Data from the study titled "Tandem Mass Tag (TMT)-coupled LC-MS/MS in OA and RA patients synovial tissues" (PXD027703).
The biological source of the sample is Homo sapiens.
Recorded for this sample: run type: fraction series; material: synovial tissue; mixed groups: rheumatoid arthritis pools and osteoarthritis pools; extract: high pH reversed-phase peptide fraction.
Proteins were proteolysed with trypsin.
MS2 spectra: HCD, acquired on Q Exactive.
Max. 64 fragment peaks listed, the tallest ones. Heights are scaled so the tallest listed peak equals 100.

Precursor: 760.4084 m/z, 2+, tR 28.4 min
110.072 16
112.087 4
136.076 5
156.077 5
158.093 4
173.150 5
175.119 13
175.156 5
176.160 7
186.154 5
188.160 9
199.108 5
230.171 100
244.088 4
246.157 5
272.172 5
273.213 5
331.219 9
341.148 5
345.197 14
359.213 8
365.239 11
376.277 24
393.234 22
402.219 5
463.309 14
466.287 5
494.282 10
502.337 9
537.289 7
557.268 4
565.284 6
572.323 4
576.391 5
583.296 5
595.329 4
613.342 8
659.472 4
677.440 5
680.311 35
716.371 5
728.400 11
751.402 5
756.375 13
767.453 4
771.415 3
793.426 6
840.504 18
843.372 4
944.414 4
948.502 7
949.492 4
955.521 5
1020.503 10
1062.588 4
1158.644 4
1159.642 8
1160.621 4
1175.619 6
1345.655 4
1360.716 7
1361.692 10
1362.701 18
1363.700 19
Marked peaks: {"y1": 376.277, "y2": 463.309, "y3": 576.391, "y4": 677.440, "y5": 840.504, "y6": 955.521, "y8": 1175.619, "b1": 345.197, "b2": 402.219, "b3": 565.284, "b4": 680.311, "b5": 843.372, "b6": 944.414, "a3": 537.289, "parent-H2O++": 751.402, "immonium Y": 136.076, "cleaved tag": 230.171}
Sequence: (tmt)-DGYN(deam)YTLSK(tmt) [high]
Chemical formula: C63[13C]8H108N12[15N]2O22 | Error: +3.3 ppm | Bonds covered: 8 of 8 | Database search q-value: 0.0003 | Protein: Protein S100-A11 (S100A11, P31949) | Protein's organism: Homo sapiens | Neutral mass: 1518.802 Da | Stretches of unproven order: none